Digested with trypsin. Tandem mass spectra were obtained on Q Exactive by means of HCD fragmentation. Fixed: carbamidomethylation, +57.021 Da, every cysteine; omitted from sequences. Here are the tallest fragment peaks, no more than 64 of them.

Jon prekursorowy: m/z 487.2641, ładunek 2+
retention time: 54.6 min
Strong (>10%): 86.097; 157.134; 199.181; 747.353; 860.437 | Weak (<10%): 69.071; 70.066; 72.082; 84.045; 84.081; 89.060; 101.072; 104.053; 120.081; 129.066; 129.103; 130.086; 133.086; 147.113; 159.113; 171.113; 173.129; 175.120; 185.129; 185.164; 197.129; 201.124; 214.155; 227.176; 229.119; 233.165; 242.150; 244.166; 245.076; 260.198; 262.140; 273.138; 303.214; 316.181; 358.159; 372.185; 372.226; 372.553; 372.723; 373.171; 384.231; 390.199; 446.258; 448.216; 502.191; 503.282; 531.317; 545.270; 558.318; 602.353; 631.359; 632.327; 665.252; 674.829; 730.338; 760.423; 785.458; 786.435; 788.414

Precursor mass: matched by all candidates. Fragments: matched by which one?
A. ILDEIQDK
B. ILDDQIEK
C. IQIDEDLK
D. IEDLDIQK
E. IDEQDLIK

ILDEIQDK, listed as A.

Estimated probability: 99%
Annotated peaks:
| m/z | ion |
|---|---|
| 84.045 | imm E-H2O |
| 84.081 | imm K-NH3 |
| 86.097 | imm L/I |
| 101.072 | imm Q |
| 129.103 | y1-H2O |
| 130.086 | y1-NH3 |
| 147.113 | y1 |
| 199.181 | a2 |
| 201.124 | internal-LD-CO |
| 214.155 | internal-IQ-CO |
| 227.176 | b2 |
| 229.119 | internal-LD |
| 242.150 | internal-IQ |
| 245.076 | internal-DE |
| 262.140 | y2 |
| 358.159 | internal-LDE |
| 372.185 | y3-H2O |
| 373.171 | y3-NH3 |
| 390.199 | y3 |
| 503.282 | y4 |
| 632.327 | y5 |
| 747.353 | y6 |
| 860.437 | y7 |